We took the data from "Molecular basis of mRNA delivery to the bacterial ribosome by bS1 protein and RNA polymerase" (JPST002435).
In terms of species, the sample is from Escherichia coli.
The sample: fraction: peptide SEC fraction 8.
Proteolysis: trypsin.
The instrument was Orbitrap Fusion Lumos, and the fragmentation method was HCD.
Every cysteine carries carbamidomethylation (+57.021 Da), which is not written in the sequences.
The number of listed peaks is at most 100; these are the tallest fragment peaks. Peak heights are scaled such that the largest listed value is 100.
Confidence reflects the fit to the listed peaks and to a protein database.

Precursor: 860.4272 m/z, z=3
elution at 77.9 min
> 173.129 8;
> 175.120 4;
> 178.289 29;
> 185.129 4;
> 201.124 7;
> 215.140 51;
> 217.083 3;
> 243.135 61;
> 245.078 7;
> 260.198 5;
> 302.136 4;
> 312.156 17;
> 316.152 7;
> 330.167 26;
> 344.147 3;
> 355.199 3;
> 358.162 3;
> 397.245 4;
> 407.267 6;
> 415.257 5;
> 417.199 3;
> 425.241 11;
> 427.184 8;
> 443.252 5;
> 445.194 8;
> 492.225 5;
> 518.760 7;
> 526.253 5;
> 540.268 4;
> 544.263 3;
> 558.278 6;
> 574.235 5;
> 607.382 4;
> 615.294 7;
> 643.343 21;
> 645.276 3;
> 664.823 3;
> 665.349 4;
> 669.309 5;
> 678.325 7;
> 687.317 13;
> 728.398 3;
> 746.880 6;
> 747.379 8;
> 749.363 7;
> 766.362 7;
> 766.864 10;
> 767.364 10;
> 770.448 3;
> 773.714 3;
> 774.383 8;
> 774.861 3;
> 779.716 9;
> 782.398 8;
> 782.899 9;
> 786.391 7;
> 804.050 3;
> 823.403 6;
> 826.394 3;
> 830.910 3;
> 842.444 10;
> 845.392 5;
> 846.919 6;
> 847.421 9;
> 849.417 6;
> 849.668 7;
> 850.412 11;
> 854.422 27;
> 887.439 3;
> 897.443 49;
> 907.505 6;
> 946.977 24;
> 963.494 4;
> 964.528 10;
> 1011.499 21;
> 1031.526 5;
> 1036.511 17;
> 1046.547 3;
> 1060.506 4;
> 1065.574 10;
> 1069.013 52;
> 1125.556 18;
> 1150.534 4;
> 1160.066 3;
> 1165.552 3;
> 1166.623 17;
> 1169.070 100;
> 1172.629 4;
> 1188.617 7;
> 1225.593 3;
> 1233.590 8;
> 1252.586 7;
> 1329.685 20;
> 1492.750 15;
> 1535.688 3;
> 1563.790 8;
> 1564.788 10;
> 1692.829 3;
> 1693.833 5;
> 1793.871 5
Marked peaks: 173.129 int(SL-CO) | 201.124 int(SL) | 215.140 a2 | 217.083 int(ES) | 243.135 b2 | 245.078 int(DE) | 260.198 y2 | 302.136 int(TEA) | 312.156 b3-H2O | 316.152 int(SLD) | 330.167 b3 | 344.147 int(DEV) | 358.162 int(LDE) | 407.267 y3 | 415.257 a4 | 425.241 b4-H2O | 443.252 b4 | 445.194 int(ESLD) | 540.268 b5-H2O | 558.278 b5 | 607.382 y5 | 665.349 y11++ | 669.309 b6-H2O | 687.317 b6 | 746.880 y12++ | 747.379 y12++ 13C | 770.448 y6 | 779.716 y20+++ | 782.398 y13++ | 782.899 y13++ 13C | 786.391 b7 | 846.919 y14++ | 847.421 y14++ 13C | 854.422 precursor-H2O+++ | 887.439 b8 | 897.443 y15++ | 907.505 y7 | 946.977 y16++ | 964.528 y8 | 1011.499 y17++ | 1060.506 y18-NH3++ | 1065.574 y9 | 1069.013 y18++ | 1125.556 y19++ | 1160.066 y20-H2O++ | 1166.623 y10 | 1169.070 y20++ | 1233.590 y21++ | 1329.685 y11 | 1492.750 y12 | 1563.790 y13 | 1564.788 y13 13C | 1692.829 y14 | 1693.833 y14 13C | 1793.871 y15
Peptide: LESLDEVTEAYYTTGHYSIFIK, probability 99%
Formula: C119H175N25O39 | Theoretical neutral mass: 2578.2479 Da | Backbone bonds with an ion: 19 of 21 | Measured neutral mass: 2578.260 Da | Residues whose order the peaks leave open: S18-I19, I21-K22